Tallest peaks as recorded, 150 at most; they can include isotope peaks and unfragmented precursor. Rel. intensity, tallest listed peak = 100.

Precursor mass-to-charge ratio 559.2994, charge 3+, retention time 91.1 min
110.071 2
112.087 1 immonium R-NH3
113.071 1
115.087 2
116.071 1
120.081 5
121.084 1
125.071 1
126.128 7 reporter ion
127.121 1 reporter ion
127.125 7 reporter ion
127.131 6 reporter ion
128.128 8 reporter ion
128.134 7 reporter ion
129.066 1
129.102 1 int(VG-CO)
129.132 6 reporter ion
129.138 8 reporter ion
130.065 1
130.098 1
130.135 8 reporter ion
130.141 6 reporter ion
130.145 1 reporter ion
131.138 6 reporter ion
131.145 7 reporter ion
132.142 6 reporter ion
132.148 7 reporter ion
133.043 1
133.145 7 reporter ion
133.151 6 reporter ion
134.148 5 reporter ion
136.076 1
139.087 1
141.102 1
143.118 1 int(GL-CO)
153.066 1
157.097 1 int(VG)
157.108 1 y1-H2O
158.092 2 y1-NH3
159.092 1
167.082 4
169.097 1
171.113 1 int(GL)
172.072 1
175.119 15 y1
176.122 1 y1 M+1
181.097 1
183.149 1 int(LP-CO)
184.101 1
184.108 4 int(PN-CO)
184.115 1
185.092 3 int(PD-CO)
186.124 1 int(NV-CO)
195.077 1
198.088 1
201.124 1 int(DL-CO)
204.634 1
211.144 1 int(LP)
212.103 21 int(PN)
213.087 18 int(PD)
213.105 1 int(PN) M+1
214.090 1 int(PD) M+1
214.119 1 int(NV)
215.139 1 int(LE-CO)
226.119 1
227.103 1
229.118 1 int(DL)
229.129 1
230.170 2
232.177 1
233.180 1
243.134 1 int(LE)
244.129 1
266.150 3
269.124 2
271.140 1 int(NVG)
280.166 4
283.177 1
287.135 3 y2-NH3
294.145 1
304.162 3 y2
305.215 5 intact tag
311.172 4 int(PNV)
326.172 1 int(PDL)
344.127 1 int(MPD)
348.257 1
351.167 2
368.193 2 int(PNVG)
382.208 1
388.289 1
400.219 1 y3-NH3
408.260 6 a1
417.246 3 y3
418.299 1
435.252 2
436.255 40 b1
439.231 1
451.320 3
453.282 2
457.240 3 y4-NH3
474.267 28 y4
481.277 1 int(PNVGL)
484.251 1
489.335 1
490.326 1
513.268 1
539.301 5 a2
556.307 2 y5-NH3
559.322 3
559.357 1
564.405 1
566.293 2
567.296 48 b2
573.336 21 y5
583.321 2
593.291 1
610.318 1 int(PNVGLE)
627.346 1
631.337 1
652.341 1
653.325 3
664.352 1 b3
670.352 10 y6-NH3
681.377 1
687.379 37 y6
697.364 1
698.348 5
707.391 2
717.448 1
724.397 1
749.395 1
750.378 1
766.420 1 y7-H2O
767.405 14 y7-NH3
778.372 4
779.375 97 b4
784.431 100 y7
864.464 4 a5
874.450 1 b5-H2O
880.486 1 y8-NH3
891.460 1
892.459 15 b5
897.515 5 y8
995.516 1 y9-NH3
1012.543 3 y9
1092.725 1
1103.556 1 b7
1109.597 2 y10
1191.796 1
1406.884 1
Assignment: (+304.21)-MMPDLPNVGLER
ID confidence: 0.99
PTMs: a TMTpro tag on the N-terminus | Elemental formula: C66[13C]7H123N17[15N]2O21S2 | Calculated monoisotopic mass: 1674.8758 Da | Share of listed intensity explained: 88% | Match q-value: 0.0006 | Measured neutral mass: 1674.876 Da | Termini: one end was not made by the enzyme

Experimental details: Species sampled: Rattus norvegicus. Sample conditions: material: hippocampus; time: young adult (8 weeks old at start); tmt mix: ethanol gavage and water gavage rats; fraction: 4. Protease used: trypsin. Data acquired on Q Exactive HF.